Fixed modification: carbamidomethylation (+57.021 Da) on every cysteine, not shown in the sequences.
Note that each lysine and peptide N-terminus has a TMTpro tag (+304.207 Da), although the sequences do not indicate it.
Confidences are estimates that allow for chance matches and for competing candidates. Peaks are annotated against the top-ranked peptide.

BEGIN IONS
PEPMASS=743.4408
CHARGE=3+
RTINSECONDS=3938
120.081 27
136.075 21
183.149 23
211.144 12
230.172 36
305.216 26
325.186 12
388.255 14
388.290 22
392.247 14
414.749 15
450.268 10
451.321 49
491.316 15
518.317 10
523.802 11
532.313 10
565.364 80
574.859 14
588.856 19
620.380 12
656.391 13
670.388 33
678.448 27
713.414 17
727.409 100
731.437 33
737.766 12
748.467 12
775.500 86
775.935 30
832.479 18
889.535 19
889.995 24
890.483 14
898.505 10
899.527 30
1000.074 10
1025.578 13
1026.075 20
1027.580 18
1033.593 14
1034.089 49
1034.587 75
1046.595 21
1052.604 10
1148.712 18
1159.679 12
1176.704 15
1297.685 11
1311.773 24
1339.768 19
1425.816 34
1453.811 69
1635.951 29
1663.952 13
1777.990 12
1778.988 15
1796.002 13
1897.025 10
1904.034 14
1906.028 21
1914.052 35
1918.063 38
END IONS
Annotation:
- b10++, 727.409
- y4+, 775.500
- y2+, 565.364
- b10+, 1453.811
- y1+, 451.321
- a10+, 1425.816
- b4-NH3+, 731.437
- b9++, 670.388
- b11++, 775.935
- b6-NH3+, 899.527
- a12+, 1635.951
- y3+, 678.448
- Imm-F, 120.081
- tag ion, 305.216
- a9+, 1311.773
- internal PL-CO, 183.149
- Imm-Y, 136.075
- b7-NH3+, 1046.595
- b8++, 588.856
- b9+, 1339.768
- y5+, 889.535
- b12++, 832.479
- a8+, 1148.712
- b13+ isotope, 1778.988
- b8+, 1176.704
- b2+, 491.316
- b5-NH3++, 414.749
- b1+, 392.247
- y4++, 388.255
- b12+, 1663.952
- b8-NH3+, 1159.679
- precursor-NH3+++, 737.766
- internal NPL, 325.186
- b13+, 1777.990
- internal PL, 211.144
- b4+, 748.467
- b7-NH3++, 523.802
- y6+, 1052.604
- b6-NH3++, 450.268
- b7++, 532.313
Putative peptide: SVTRPAFLYNPLNK (99%)
Calculated monoisotopic mass: 2227.2974 Da
Precursor error: +1.4 ppm
Explained intensity: 67%
From protein: UPF0690 protein C1orf52 (C1orf52, Q8N6N3)
Residues: 65-78
Precursor neutral mass: 2227.301 Da
Residues whose order the peaks leave open: T3-R4, P5-F7

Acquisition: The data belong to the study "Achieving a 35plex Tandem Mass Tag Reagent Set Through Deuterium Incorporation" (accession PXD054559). organism=Homo sapiens. The digestion used trypsin. The data were collected using HCD fragmentation.